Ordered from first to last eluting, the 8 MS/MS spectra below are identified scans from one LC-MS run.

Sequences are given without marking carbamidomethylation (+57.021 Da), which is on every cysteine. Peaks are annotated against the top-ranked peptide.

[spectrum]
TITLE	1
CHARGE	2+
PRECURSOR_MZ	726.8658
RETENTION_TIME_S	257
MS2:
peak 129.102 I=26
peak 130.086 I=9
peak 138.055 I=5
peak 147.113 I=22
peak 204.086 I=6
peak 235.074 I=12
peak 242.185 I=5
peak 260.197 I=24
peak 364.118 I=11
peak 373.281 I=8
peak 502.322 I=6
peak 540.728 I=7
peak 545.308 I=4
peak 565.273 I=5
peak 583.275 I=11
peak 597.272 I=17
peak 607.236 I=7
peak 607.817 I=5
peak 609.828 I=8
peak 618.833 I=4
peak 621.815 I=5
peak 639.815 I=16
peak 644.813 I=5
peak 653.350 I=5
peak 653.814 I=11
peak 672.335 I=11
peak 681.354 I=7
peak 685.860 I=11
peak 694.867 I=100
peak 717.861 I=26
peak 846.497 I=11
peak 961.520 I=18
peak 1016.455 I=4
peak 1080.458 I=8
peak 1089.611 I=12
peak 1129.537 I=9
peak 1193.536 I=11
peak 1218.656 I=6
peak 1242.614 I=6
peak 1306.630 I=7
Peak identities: {"y1-18": 129.10, "y1-17": 130.09, "y1": 147.11, "b2": 235.07, "y2-18": 242.19, "y2": 260.20, "b3": 364.12, "y3": 373.28, "y4": 502.32, "b9^2+": 540.73, "y9^2+": 545.31, "b10^2+": 597.27, "b5": 607.24, "y10^2+": 609.83, "b11-18^2+": 644.81, "y11^2+": 653.35, "b11^2+": 653.81, "precursor-64^2+": 694.87, "precursor-18^2+": 717.86, "y7": 846.50, "y8": 961.52, "b9-64": 1016.46, "b9": 1080.46, "y9": 1089.61, "b10-64": 1129.54, "b10": 1193.54, "y10": 1218.66, "b11-64": 1242.61, "b11": 1306.63}
Proposed peptides:
- M[+15.9949]SEKDSKEEILK, 0.99
Mods: oxidation on M1
Intensity explained: 82%
Cleavages seen: 9 of 11
Stretches of unproven order: S6-E8

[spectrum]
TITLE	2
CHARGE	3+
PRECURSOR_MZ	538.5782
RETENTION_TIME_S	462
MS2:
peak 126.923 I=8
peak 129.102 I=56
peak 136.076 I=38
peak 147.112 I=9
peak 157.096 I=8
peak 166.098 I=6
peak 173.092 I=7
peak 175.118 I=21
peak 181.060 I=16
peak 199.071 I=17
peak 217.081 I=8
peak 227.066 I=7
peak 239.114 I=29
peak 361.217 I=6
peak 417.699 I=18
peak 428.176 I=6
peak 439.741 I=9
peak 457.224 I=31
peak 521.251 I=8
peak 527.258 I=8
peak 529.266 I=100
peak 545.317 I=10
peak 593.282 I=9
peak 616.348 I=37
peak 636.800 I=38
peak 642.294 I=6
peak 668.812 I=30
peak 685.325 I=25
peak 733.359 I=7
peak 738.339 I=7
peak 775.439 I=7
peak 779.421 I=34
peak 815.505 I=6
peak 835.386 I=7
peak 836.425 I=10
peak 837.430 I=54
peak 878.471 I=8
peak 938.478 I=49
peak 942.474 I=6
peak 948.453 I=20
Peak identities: {"imm. Y": 136.08, "y1": 175.12, "a2": 217.08, "b2-18": 227.07, "internal-PSNE": 428.18, "y8-18^2+": 527.26, "y4": 545.32, "y9^2+": 593.28, "y5": 616.35, "y10^2+": 636.80, "y11^2+": 685.33, "y6": 779.42, "y7": 942.47}
Proposed peptides:
- EDPSNEYYANQKR, 0.99
Mods: none
Intensity explained: 31%
Cleavages seen: 8 of 12
Stretches of unproven order: E1-D2, N5-E6, N10-K12

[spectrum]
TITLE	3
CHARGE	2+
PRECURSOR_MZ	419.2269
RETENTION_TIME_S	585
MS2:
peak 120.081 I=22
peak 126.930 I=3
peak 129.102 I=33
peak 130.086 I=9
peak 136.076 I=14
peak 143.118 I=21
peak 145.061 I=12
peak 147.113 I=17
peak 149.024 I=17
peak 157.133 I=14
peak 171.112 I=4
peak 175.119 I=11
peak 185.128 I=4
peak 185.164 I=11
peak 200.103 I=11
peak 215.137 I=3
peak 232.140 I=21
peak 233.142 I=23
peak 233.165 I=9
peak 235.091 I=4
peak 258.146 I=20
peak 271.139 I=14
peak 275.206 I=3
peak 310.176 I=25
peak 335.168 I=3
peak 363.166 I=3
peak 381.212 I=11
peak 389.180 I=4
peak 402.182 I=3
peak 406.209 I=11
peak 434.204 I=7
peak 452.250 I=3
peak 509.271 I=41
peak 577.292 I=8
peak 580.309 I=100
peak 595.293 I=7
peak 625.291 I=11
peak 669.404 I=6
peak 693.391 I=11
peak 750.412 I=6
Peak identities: {"y1-18": 129.10, "y1-17": 130.09, "imm. Y": 136.08, "internal-GI-28": 143.12, "b2": 145.06, "y1": 147.11, "internal-IA-28": 157.13, "internal-GI": 171.11, "internal-IA": 185.13, "internal-AGA": 200.10, "b3": 258.15, "internal-AGAA": 271.14, "y2": 310.18, "internal-GAAY": 363.17, "y3": 381.21, "y4": 452.25, "y5": 509.27, "y6": 580.31, "y7": 693.39, "y8": 750.41}
Proposed peptides:
- SGIAGAAYK, 0.99
Mods: none
Intensity explained: 66%
Cleavages seen: 8 of 8
Stretches of unproven order: none

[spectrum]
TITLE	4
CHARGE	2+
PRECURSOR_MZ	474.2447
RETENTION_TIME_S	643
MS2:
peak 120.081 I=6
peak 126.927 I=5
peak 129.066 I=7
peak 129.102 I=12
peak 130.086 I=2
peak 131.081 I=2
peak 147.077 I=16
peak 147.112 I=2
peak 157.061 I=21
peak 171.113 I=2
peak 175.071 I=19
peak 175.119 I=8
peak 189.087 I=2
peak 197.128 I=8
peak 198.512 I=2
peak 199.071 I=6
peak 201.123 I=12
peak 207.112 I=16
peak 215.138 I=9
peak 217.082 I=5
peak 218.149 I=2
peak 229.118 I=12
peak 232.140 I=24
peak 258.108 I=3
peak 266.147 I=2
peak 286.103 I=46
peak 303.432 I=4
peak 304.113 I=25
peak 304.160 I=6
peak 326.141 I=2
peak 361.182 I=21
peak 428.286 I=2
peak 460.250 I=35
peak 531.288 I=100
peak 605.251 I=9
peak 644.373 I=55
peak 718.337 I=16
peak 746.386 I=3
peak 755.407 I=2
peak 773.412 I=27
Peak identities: {"a2": 147.08, "b2-18": 157.06, "internal-AV": 171.11, "b2": 175.07, "y1": 175.12, "internal-SE-28": 189.09, "internal-SE-18": 199.07, "internal-VE-28": 201.12, "internal-SE": 217.08, "internal-VE": 229.12, "y2": 232.14, "y5^2+": 266.15, "b3-18": 286.10, "b3": 304.11, "y3": 361.18, "y4": 460.25, "y5": 531.29, "y6": 644.37, "y7-18": 755.41, "y7": 773.41}
Proposed peptides:
- SSEIAVEGR, 0.99
Mods: none
Intensity explained: 79%
Cleavages seen: 7 of 8
Stretches of unproven order: none

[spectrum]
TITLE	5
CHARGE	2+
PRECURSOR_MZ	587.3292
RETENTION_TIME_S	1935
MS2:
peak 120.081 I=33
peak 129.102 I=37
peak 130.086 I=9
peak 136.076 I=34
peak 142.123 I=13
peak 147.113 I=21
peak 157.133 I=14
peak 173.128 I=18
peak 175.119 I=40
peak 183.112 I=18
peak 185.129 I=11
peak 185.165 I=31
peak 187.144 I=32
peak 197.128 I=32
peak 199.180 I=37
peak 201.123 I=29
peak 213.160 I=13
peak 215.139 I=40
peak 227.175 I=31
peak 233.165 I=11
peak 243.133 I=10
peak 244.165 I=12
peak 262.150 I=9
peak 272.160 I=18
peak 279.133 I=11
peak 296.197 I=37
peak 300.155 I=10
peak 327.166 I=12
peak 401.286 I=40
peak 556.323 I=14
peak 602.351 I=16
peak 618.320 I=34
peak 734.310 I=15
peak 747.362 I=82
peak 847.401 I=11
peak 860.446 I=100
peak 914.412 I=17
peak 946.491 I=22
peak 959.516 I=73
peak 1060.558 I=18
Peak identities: {"internal-TV-28": 173.13, "y1": 175.12, "internal-TV-18": 183.11, "internal-VI-28": 185.17, "a2": 187.14, "b2-18": 197.13, "internal-TV": 201.12, "internal-VI": 213.16, "b2": 215.14, "internal-IE": 243.13, "y2": 262.15, "b3-18": 296.20, "y5": 618.32, "y6": 747.36, "y7": 860.45, "y8": 959.52, "y9": 1060.56}
Proposed peptides:
- LTVIENELSR, 0.99
Mods: none
Intensity explained: 58%
Cleavages seen: 7 of 9
Stretches of unproven order: N6-L8

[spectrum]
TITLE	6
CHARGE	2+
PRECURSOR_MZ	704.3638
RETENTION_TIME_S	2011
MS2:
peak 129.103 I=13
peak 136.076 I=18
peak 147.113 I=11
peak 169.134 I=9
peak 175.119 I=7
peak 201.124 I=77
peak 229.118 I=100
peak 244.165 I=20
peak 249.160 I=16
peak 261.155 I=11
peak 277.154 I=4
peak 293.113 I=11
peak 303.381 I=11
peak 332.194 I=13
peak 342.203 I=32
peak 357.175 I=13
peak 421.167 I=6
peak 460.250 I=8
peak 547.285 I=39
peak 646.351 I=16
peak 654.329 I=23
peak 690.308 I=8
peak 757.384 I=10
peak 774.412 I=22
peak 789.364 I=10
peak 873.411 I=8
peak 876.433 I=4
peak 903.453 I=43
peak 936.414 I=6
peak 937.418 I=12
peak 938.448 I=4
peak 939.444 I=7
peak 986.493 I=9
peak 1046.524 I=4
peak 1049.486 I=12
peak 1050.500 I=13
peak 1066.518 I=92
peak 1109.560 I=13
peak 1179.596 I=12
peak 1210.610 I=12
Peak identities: {"y1-18": 129.10, "imm. Y": 136.08, "y1": 147.11, "a2": 201.12, "b2": 229.12, "internal-IY-28": 249.16, "y2": 261.16, "internal-IY": 277.15, "internal-YE": 293.11, "y3": 332.19, "b3": 342.20, "internal-EQV": 357.18, "y4": 460.25, "y5": 547.29, "y6": 646.35, "y7-17": 757.38, "y7": 774.41, "y8": 903.45, "y9-17": 1049.49, "y9": 1066.52, "y10": 1179.60}
Proposed peptides:
- DLIYEQVSQANK, 0.90
Mods: none
Intensity explained: 75%
Cleavages seen: 10 of 11
Stretches of unproven order: D1-L2

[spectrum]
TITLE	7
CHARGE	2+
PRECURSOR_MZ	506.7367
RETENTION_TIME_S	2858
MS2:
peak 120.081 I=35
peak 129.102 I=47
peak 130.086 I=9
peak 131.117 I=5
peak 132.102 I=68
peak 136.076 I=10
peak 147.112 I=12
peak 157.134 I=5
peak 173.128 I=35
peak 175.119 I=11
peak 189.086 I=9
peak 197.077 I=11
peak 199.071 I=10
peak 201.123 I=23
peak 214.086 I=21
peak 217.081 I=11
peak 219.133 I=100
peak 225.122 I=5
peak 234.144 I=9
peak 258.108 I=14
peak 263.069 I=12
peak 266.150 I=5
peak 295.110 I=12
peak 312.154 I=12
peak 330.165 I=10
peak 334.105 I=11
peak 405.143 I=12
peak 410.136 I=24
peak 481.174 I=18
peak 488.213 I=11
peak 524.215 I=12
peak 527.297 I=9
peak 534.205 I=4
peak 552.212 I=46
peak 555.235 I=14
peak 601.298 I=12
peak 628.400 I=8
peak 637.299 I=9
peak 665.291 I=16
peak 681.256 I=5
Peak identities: {"imm. F": 120.08, "y1": 132.10, "internal-ES-28": 189.09, "internal-ES-18": 199.07, "y2-18": 201.12, "internal-ES": 217.08, "y2": 219.13, "internal-DAA": 258.11, "internal-M[+15.9949]D": 263.07, "b2": 295.11, "y3-18": 330.17, "internal-M[+15.9949]DA": 334.11, "internal-M[+15.9949]DAA": 405.14, "b3": 410.14, "b4": 481.17, "b5-64": 488.21, "a5": 524.22, "b5-18": 534.21, "b5": 552.21, "b6-64": 601.30, "a6": 637.30, "b6": 665.29}
Proposed peptides:
- FM[+15.9949]DAAIESL, 0.99
Mods: oxidation on M2
Intensity explained: 68%
Cleavages seen: 7 of 8
Stretches of unproven order: F1-M2

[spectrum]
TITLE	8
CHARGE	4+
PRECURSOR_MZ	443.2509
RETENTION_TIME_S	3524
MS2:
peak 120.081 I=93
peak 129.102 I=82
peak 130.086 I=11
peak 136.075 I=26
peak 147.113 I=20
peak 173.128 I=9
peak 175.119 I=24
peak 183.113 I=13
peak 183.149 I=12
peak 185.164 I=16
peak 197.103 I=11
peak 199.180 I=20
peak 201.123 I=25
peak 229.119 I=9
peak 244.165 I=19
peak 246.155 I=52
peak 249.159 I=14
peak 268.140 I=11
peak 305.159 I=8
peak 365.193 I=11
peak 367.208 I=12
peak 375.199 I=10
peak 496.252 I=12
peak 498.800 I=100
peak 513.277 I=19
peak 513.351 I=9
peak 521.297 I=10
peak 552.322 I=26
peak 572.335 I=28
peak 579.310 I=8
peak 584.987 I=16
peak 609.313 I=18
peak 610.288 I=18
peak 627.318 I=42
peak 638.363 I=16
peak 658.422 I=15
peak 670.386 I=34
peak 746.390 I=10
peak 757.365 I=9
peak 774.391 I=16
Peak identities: {"imm. F": 120.08, "y1": 175.12, "internal-VE-28": 201.12, "internal-VE": 229.12, "y2": 246.16, "b2-17": 268.14, "b5-18^2+": 305.16, "b3-17": 367.21, "y3": 375.20, "b4-17": 496.25, "y9^2+": 498.80, "b4": 513.28, "y10^2+": 572.34, "b5-18": 609.31, "b5-17": 610.29, "b5": 627.32, "y6": 670.39, "a6": 746.39, "b6-17": 757.37, "b6": 774.39}
Proposed peptides:
- QRVENFLGRPVVEAR, 0.99
Mods: none
Intensity explained: 60%
Cleavages seen: 7 of 14
Stretches of unproven order: Q1-E4, L7-R9, P10-V12

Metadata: Protease for the digest: trypsin. Precursors were fragmented using HCD.